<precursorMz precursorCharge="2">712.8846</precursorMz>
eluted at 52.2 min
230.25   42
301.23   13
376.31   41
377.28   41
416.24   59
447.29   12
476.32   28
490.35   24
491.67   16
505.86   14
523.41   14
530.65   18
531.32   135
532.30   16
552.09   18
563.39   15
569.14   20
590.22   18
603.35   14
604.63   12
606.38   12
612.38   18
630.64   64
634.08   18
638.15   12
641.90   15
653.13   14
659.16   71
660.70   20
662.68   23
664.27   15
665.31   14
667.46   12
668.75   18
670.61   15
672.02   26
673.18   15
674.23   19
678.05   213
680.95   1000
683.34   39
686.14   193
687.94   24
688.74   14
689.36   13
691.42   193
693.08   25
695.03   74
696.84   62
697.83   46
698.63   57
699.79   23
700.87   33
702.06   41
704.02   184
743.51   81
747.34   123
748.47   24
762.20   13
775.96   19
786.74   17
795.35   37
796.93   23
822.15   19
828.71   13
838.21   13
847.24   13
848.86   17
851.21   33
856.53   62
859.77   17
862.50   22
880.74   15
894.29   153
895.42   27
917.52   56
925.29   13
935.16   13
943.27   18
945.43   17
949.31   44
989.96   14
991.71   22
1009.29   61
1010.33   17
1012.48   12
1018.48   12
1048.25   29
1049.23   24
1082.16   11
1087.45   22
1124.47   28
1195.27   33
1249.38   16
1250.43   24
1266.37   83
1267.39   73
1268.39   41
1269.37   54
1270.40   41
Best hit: (tmt)-ADDVILSSGYR (confidence 50%) or (tmt)-ADDVIISSGYR (confidence 50%)
These differ only by I and L, which have the same mass.
Fragment annotation under the best match: 377.28 [y3-H2O]; 416.24 [b2]; 531.32 [b3]; 532.30 [b3 iso1]; 704.02 [p-H2O 2+]; 743.51 [b5]; 795.35 [y7]; 856.53 [b6]; 894.29 [y8]; 895.42 [y8 iso1]; 1087.45 [b9]; 1124.47 [y10]

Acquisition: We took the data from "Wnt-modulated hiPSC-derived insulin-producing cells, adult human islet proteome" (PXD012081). The specimen is from Homo sapiens. Recorded for this sample: run type: fraction series; material: hiPSC-derived pancreatic endocrine cells and adult pancreatic islets (mixed in TMT pool); extract: basic pH reversed-phase peptide fraction. Proteolysis: trypsin. Setup: Orbitrap Fusion, CID. Fragment tolerance: 0.5 m/z.